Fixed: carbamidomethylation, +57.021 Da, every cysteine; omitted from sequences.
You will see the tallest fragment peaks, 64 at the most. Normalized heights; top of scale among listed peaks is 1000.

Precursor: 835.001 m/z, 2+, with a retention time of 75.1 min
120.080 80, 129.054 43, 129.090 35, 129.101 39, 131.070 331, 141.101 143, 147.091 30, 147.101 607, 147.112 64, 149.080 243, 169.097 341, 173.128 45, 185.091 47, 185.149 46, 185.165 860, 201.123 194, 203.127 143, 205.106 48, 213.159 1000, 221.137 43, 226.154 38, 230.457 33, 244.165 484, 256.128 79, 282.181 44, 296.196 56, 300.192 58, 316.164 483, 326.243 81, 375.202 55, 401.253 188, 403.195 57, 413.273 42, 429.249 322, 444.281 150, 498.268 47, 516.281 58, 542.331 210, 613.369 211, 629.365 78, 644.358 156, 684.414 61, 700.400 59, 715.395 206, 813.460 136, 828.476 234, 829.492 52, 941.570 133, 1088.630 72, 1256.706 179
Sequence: IVLSPAFILAAESLPK
Match confidence: 0.99
Theoretical neutral mass: 1667.9862 Da; Taxon: Homo sapiens; Precursor neutral mass: 1667.987 Da
Ions assigned: 120.080: imm F; 129.101: y1-H2O; 141.101: int(PA-CO); 147.112: y1; 169.097: int(PA); 173.128: int(LS-CO); 185.091: int(SP); 185.165: a2; 201.123: int(LS); 213.159: b2; 226.154: y2-H2O; 244.165: y2; 256.128: int(SPA); 282.181: int(VLS-H2O); 300.192: int(VLS); 316.164: int(PAF); 326.243: b3; 403.195: int(SPAF); 413.273: b4; 429.249: int(PAFI); 444.281: y4; 542.331: int(PAFIL); 613.369: int(PAFILA); 644.358: y6; 715.395: y7; 828.476: y8; 941.570: y9; 1088.630: y10; 1256.706: y12

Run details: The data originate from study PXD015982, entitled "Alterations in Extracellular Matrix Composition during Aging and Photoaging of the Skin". Sample: Homo sapiens. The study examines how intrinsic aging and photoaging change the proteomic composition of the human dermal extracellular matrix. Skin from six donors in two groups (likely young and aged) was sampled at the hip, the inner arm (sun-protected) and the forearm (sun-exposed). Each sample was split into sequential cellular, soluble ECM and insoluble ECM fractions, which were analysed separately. Conditions of this sample: material: skin, hip. The sample was digested using trypsin. The instrument in this experiment was LTQ Orbitrap Velos.